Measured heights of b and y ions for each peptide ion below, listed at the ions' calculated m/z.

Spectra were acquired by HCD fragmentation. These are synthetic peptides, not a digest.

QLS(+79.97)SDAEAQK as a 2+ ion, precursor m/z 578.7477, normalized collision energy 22
m/z 147.113 (580) y1
m/z 242.150 (500) b2
m/z 275.171 (390) y2
m/z 346.208 (920) y3
m/z 458.176 (130) y8²⁺
m/z 475.251 (510) y4
m/z 546.288 (800) y5
m/z 611.207 (70) b5
m/z 661.315 (540) y6
m/z 682.244 (60) b6
m/z 748.347 (350) y7
m/z 811.287 (80) b7
m/z 882.324 (60) b8
m/z 915.346 (1000) y8
m/z 1010.383 (60) b9
m/z 1028.430 (110) y9

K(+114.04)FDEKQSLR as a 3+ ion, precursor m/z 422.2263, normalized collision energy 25
m/z 175.119 (100) y1
m/z 252.150 (90) y4²⁺
m/z 288.203 (50) y2
m/z 316.198 (130) y5²⁺
m/z 375.235 (430) y3
m/z 380.719 (1000) y6²⁺
m/z 390.214 (70) b2
m/z 438.233 (350) y7²⁺
m/z 445.722 (20) b6²⁺
m/z 503.294 (440) y4
m/z 505.241 (250) b3
m/z 511.767 (380) y8²⁺
m/z 631.389 (40) y5
m/z 634.283 (30) b4
m/z 760.431 (30) y6
m/z 762.378 (20) b5
m/z 875.458 (40) y7
m/z 1022.527 (30) y8

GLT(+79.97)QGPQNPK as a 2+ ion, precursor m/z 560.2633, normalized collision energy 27
m/z 147.113 (50) y1
m/z 171.113 (180) b2
m/z 244.166 (330) y2
m/z 352.127 (120) b3
m/z 358.208 (170) y3
m/z 384.704 (60) y7²⁺
m/z 531.753 (40) y9²⁺
m/z 583.320 (450) y5
m/z 640.341 (1000) y6
m/z 768.400 (210) y7
m/z 949.414 (60) y8

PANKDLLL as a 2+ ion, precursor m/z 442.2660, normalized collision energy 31
m/z 132.102 (610) y1
m/z 169.097 (370) b2
m/z 245.186 (340) y2
m/z 263.635 (150) b5²⁺
m/z 283.140 (220) b3
m/z 320.177 (660) b6²⁺
m/z 376.719 (150) b7²⁺
m/z 411.235 (230) b4
m/z 526.262 (580) b5
m/z 601.392 (70) y5
m/z 639.346 (1000) b6
m/z 715.435 (180) y6
m/z 752.430 (310) b7
m/z 786.472 (300) y7

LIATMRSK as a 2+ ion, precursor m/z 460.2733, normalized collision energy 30
m/z 147.113 (90) y1
m/z 227.175 (190) b2
m/z 298.213 (20) b3
m/z 311.671 (20) y5²⁺
m/z 347.189 (80) y6²⁺
m/z 403.731 (70) y7²⁺
m/z 521.286 (60) y4
m/z 622.334 (170) y5
m/z 693.371 (1000) y6
m/z 806.455 (90) y7

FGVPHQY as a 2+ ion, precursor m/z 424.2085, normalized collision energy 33
m/z 182.081 (140) y1
m/z 205.097 (620) b2
m/z 272.629 (20) y4²⁺
m/z 304.166 (10) b3
m/z 310.140 (270) y2
m/z 447.199 (490) y3
m/z 538.277 (20) b5
m/z 544.251 (1000) y4
m/z 643.320 (50) y5
m/z 700.341 (170) y6

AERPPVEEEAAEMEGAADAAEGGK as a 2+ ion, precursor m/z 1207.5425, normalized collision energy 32
m/z 147.113 (150) y1
m/z 201.087 (70) b2
m/z 204.134 (190) y2
m/z 261.156 (1000) y3
m/z 357.188 (440) b3
m/z 390.198 (580) y4
m/z 461.235 (540) y5
m/z 532.273 (900) y6
m/z 647.299 (370) y7
m/z 650.362 (120) b6
m/z 654.807 (110) b12²⁺
m/z 718.337 (330) y8
m/z 720.327 (60) b13²⁺
m/z 779.405 (150) b7
m/z 789.374 (60) y9
m/z 813.359 (110) b15²⁺
m/z 846.395 (460) y10
m/z 848.878 (80) b16²⁺
m/z 884.396 (90) b17²⁺
m/z 908.447 (170) b8
m/z 975.438 (130) y11
m/z 1029.452 (120) y21²⁺
m/z 1037.490 (260) b9
m/z 1106.478 (160) y12
m/z 1107.503 (160) y22²⁺
m/z 1108.527 (320) b10
m/z 1179.564 (260) b11
m/z 1235.521 (80) y13
m/z 1306.558 (80) y14
m/z 1308.607 (460) b12
m/z 1377.595 (80) y15
m/z 1439.647 (210) b13
m/z 1568.690 (370) b14
m/z 1625.711 (90) b15
m/z 1696.748 (130) b16
m/z 1767.785 (160) b17
m/z 1882.812 (420) b18
m/z 1953.849 (120) b19

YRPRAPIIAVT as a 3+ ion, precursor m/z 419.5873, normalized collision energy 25
m/z 120.066 (280) y1
m/z 219.134 (20) y2
m/z 427.753 (50) b7²⁺
m/z 484.295 (180) b8²⁺
m/z 519.814 (1000) b9²⁺
m/z 569.348 (880) b10²⁺
m/z 1038.621 (20) b9

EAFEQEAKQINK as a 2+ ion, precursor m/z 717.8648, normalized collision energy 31
m/z 147.113 (380) y1
m/z 201.087 (790) b2
m/z 261.156 (1000) y2
m/z 348.155 (340) b3
m/z 374.240 (330) y3
m/z 477.198 (190) b4
m/z 479.769 (150) y8²⁺
m/z 502.298 (360) y4
m/z 531.249 (40) b9²⁺
m/z 544.291 (240) y9²⁺
m/z 587.791 (10) b10²⁺
m/z 605.257 (160) b5
m/z 617.825 (920) y10²⁺
m/z 630.393 (320) y5
m/z 653.344 (310) y11²⁺
m/z 701.430 (580) y6
m/z 734.299 (120) b6
m/z 805.336 (100) b7
m/z 830.473 (510) y7
m/z 933.431 (70) b8
m/z 958.532 (400) y8
m/z 1061.490 (200) b9
m/z 1087.574 (370) y9
m/z 1174.574 (190) b10
m/z 1234.643 (130) y10
m/z 1288.617 (80) b11
m/z 1305.680 (10) y11

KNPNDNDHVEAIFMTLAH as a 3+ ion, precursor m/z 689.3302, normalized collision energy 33
m/z 156.077 (1000) y1
m/z 227.114 (320) y2
m/z 243.145 (100) b2
m/z 340.198 (80) y3
m/z 441.246 (70) y4
m/z 468.202 (150) b8²⁺
m/z 517.736 (30) b9²⁺
m/z 569.268 (20) b5
m/z 572.286 (50) y5
m/z 582.257 (120) b10²⁺
m/z 617.776 (220) b11²⁺
m/z 634.826 (10) y11²⁺
m/z 674.318 (90) b12²⁺
m/z 719.354 (70) y6
m/z 747.852 (50) b13²⁺
m/z 749.361 (10) y13²⁺
m/z 798.338 (100) b7
m/z 813.372 (20) b14²⁺
m/z 832.439 (30) y7
m/z 863.896 (20) y15²⁺
m/z 903.476 (30) y8
m/z 912.423 (60) y16²⁺
m/z 935.397 (30) b8
m/z 1032.518 (40) y9
m/z 1131.587 (20) y10

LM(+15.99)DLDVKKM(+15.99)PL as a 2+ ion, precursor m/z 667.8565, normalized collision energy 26
m/z 229.155 (1000) y2
m/z 261.127 (250) b2
m/z 376.154 (280) b3
m/z 537.797 (170) y9²⁺
m/z 553.783 (140) b9²⁺
m/z 602.309 (160) b10²⁺
m/z 611.315 (500) y10²⁺
m/z 632.380 (260) y5
m/z 731.448 (220) y6
m/z 846.475 (330) y7
m/z 959.523 (310) b8
m/z 1074.586 (500) y9
m/z 1106.558 (530) b9

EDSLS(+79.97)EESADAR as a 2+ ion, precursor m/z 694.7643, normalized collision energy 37
m/z 175.119 (280) y1
m/z 245.077 (120) b2
m/z 246.156 (1000) y2
m/z 332.109 (80) b3
m/z 361.183 (110) y3
m/z 432.220 (90) y4
m/z 519.252 (340) y5
m/z 648.295 (410) y6
m/z 777.337 (140) y7

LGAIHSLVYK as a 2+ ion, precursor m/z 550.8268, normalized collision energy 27
m/z 147.113 (340) y1
m/z 171.113 (240) b2
m/z 242.150 (510) b3
m/z 310.176 (430) y2
m/z 355.234 (110) b4
m/z 373.713 (200) y6²⁺
m/z 409.245 (80) y3
m/z 430.255 (280) y7²⁺
m/z 465.774 (470) y8²⁺
m/z 492.293 (210) b5
m/z 494.285 (910) y9²⁺
m/z 522.329 (70) y4
m/z 579.325 (80) b6
m/z 609.361 (460) y5
m/z 692.409 (130) b7
m/z 746.420 (1000) y6
m/z 791.477 (420) b8
m/z 859.504 (210) y7
m/z 930.541 (120) y8
m/z 954.541 (240) b9
m/z 987.562 (180) y9

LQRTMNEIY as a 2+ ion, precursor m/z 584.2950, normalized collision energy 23
m/z 182.081 (330) y1
m/z 242.150 (40) b2
m/z 295.165 (150) y2
m/z 372.695 (20) b6²⁺
m/z 398.251 (40) b3
m/z 437.216 (720) b7²⁺
m/z 493.758 (510) b8²⁺
m/z 630.339 (50) b5
m/z 744.382 (70) b6
m/z 873.425 (1000) b7
m/z 926.440 (60) y7
m/z 986.509 (450) b8
m/z 1054.499 (10) y8